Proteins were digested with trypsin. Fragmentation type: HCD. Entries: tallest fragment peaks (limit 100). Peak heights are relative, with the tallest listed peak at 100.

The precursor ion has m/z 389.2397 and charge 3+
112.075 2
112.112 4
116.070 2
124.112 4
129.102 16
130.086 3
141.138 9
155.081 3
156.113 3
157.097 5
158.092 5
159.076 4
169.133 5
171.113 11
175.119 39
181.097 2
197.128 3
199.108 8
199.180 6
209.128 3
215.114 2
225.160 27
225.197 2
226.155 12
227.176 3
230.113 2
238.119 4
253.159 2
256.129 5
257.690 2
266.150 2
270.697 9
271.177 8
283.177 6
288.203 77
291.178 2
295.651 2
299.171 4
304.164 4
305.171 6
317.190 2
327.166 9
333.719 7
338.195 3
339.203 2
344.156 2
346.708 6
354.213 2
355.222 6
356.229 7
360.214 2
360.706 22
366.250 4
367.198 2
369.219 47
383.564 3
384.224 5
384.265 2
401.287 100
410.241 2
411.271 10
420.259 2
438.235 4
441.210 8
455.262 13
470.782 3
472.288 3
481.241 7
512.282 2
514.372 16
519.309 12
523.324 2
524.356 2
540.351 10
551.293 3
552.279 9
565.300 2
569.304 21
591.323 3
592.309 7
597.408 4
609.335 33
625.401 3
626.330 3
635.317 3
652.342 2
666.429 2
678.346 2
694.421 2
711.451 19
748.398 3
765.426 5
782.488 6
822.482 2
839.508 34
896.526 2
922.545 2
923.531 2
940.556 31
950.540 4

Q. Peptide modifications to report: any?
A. Yes, the peptide bears dehydration on T7.

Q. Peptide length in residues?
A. 11 residues long.

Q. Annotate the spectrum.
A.
| m/z | ion |
|---|---|
| 158.092 | y1-NH3 |
| 159.076 | TG internal |
| 169.133 | T[Dehydrated]L-CO internal |
| 171.113 | PT-CO internal |
| 175.119 | y1 |
| 181.097 | PT-H2O internal |
| 197.128 | T[Dehydrated]L internal |
| 199.108 | PT internal |
| 199.180 | LL-CO internal |
| 209.128 | b2-NH3 |
| 226.155 | b2 |
| 227.176 | LL internal |
| 230.113 | TGA internal |
| 238.119 | PTG-H2O internal |
| 256.129 | PTG internal |
| 257.690 | y4++ |
| 271.177 | y2-NH3 |
| 288.203 | y2 |
| 327.166 | PTGA internal |
| 344.156 | TGAN internal |
| 356.229 | y6++ |
| 367.198 | b4-NH3 |
| 383.564 | precursor-NH3+++ |
| 384.224 | b4 |
| 384.265 | y3-NH3 |
| 401.287 | y3 |
| 420.259 | y8++ |
| 438.235 | b5-NH3 |
| 441.210 | PTGAN internal |
| 455.262 | b5 |
| 470.782 | y9++ |
| 514.372 | y4 |
| 519.309 | y10++ |
| 551.293 | b6-H2O |
| 552.279 | b6-NH3 |
| 569.304 | b6 |
| 597.408 | y5 |
| 635.317 | b7-NH3 |
| 652.342 | b7 |
| 694.421 | y6-NH3 |
| 711.451 | y6 |
| 748.398 | b8-NH3 |
| 765.426 | b8 |
| 782.488 | y7 |
| 822.482 | y8-NH3 |
| 839.508 | y8 |
| 922.545 | y9-H2O |
| 923.531 | y9-NH3 |
| 940.556 | y9 |

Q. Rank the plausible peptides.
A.
  KPTGANT[Dehydrated]LLLR | 90%

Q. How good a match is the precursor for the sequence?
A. The error is -0.5 ppm relative to the theoretical m/z of 389.2399.